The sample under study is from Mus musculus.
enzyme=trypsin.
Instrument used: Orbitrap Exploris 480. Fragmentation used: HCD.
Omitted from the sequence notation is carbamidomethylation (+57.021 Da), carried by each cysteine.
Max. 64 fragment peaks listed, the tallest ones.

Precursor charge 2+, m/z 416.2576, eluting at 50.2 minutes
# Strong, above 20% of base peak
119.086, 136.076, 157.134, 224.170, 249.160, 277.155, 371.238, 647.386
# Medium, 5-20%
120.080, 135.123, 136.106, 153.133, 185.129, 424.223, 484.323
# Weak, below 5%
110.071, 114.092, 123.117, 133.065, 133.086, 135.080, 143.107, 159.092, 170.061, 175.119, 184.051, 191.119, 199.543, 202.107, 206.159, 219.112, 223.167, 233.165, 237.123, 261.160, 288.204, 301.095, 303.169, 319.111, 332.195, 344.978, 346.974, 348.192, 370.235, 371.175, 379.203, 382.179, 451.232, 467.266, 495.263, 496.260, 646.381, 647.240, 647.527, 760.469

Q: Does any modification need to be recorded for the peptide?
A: Yes, this peptide has a heavy SILAC label on K7.

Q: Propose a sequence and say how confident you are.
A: AIYIFAK[+6.0201] (almost certain)

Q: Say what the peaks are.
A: 120.080 (imm. F), 135.123 (y1-H2O), 136.076 (imm. Y), 136.106 (y1-NH3), 153.133 (y1), 157.134 (a2), 185.129 (b2), 191.119 (int FA-CO), 206.159 (y2-H2O), 219.112 (int FA), 224.170 (y2), 233.165 (int IF-CO), 249.160 (int IY-CO), 261.160 (int IF), 277.155 (int IY), 332.195 (int IFA), 348.192 (b3), 371.238 (y3), 424.223 (int YIF), 484.323 (y4), 495.263 (int YIFA), 647.386 (y5), 760.469 (y6)

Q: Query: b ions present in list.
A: b2 and b3.

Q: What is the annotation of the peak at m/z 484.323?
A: It is y4 at m/z 484.323: the last 4 residues (IFAK), charge 1+.

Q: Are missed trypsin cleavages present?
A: No site was missed.

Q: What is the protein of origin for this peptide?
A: Glutathione S-transferase theta-1 (Gstt1, Q64471), residues 16 to 22.